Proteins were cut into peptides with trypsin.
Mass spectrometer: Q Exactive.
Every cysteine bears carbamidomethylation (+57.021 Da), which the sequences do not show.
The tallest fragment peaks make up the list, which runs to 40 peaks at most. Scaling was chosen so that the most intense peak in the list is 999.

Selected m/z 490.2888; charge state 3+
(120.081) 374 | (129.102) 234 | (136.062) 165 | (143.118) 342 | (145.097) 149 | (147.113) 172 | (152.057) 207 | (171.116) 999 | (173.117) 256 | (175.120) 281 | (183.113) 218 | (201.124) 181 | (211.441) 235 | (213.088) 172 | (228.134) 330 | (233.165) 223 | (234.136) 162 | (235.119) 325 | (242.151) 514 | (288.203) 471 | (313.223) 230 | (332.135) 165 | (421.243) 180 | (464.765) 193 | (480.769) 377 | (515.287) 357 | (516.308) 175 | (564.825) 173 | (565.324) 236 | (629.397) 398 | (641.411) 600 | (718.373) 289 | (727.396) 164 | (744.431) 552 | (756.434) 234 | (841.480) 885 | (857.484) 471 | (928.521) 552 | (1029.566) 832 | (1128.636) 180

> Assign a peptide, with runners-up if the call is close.
LGAVVTATDVRPAAK, probability 99%

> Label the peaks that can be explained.
b2 (171.116); y10 (1029.566); y6 (641.411); y9 (928.521); b3 (242.151); y8 (857.484); y10 2+ (515.287); a2 (143.118); internal GAV (228.134); y11 2+ isotope (565.324); y1-H2O (129.102); y7 (756.434); y9 2+ (464.765); y2-NH3 (201.124); y11 (1128.636); y11 2+ (564.825); y1 (147.113); y3 2+ (145.097)